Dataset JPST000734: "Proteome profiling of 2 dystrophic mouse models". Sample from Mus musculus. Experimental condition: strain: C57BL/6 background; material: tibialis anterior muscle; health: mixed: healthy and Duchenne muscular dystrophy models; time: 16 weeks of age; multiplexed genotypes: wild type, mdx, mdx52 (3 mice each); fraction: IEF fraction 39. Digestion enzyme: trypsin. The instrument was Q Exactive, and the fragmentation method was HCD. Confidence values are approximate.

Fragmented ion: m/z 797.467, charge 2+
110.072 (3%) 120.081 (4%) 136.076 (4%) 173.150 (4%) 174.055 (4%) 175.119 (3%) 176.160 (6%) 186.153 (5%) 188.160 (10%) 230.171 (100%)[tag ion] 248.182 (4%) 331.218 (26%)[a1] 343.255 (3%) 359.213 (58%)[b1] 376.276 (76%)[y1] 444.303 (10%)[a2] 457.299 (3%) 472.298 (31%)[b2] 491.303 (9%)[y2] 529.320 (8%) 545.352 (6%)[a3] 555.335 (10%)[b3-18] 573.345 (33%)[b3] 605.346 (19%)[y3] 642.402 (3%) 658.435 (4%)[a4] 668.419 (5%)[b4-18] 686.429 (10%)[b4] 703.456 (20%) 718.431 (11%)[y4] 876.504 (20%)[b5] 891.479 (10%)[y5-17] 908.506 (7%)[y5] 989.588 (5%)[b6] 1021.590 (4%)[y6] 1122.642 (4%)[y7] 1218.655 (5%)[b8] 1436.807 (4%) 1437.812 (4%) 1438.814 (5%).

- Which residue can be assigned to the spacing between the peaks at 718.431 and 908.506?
  gap=190.075; residue=tryptophan (W) with oxidation to kynurenine; residue mass=190.074

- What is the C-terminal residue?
  K, that is, lysine.

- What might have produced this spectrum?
  (+229.16)-ELTLW(+3.99)INDK(+229.16) (high)

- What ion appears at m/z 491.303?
  m/z: 491.303 | Ion: y2 | Description: the last 2 residues (DK), charge 1+

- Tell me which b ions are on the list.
  b1, b2, b3, b4, b5, b6 and b8.